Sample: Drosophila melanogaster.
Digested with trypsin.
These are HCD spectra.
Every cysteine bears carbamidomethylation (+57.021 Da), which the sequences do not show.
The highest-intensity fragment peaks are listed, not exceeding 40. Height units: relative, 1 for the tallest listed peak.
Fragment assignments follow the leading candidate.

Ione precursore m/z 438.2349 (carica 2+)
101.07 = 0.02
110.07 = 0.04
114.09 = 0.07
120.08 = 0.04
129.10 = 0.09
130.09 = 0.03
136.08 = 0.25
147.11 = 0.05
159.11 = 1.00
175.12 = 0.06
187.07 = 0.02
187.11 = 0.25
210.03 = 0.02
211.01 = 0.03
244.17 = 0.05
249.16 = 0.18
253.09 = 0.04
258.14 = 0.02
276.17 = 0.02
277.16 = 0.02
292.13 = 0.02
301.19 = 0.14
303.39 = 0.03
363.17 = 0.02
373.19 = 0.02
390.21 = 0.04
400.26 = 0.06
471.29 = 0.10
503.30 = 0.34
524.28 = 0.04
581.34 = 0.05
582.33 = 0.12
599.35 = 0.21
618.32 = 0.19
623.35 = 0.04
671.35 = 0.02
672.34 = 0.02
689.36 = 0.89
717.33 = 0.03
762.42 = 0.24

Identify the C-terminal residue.
The residue is arginine (R).

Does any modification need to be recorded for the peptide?
The answer is no.

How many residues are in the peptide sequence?
It contains 8 residues.

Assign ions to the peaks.
175.12 -> y1 +R, 276.17 -> y2 +T, 390.21 -> y3 +N, 503.30 -> y4 +L, 618.32 -> y5 +D, 689.36 -> y6 +A, 187.11 -> b2 +SV, 258.14 -> b3 +A, 373.19 -> y3-NH3, 671.35 -> y6-H2O, 672.34 -> y6-NH3, 159.11 -> a2, 187.07 -> internal-AD

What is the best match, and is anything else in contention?
SVADLNTR (prob. 99%)

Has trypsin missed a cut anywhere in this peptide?
No, none.

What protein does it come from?
RH59033p (Marc, Q8SXE5), residues 226 to 233; it is shared, with other genes numbering 1.

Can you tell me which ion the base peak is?
m/z 159.11 is labelled a2, which refers to the first 2 residues (SV), charge 1+, minus CO.

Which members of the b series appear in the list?
b2 and b3.